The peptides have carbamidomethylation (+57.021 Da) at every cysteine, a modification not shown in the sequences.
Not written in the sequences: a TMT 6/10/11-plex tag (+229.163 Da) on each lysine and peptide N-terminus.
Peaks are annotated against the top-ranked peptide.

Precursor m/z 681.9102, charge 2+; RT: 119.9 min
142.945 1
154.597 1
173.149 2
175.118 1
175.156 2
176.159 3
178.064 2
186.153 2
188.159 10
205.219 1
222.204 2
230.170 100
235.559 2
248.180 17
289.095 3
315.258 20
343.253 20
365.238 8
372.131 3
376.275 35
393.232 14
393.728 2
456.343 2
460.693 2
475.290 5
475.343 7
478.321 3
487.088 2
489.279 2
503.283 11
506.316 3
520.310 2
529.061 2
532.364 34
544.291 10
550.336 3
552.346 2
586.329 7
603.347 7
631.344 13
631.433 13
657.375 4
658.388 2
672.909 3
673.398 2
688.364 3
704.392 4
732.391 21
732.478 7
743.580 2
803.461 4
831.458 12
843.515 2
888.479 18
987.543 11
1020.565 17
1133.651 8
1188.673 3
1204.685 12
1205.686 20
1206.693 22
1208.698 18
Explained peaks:
230.170: whole tag
289.095: int. CQ
315.258: a1
343.253: b1
376.275: y1
475.290: a2
475.343: y2
503.283: b2
532.364: y3
603.347: a3
631.344: b3
631.433: y4
672.909: prec-H2O(2+)
673.398: prec-NH3(2+)
704.392: a4
732.391: b4
732.478: y5
803.461: a5
831.458: b5
843.515: y6-NH3
888.479: b6
987.543: b7
1020.565: y7
Sequences that fit:
#1 ICQTVGVK, probability 99%
Formula: C54[13C]8H109N13[15N]2O16S; Theoretical neutral mass: 1361.8107 Da; Backbone bonds with an ion: 7 of 7; Species: Homo sapiens; Neutral mass: 1361.806 Da; Order not shown by the fragments: none

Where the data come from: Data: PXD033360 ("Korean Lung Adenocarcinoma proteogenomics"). In terms of species, the sample is from Homo sapiens. Experimental condition: material: lung tissue; clinical group: never-smoker lung adenocarcinoma without EGFR or ALK alteration; extract: tryptic peptides, high-pH reversed-phase fraction, global proteome; fraction: 16. Cleavage enzyme: trypsin. Tandem mass spectra were obtained on Q Exactive by means of HCD fragmentation.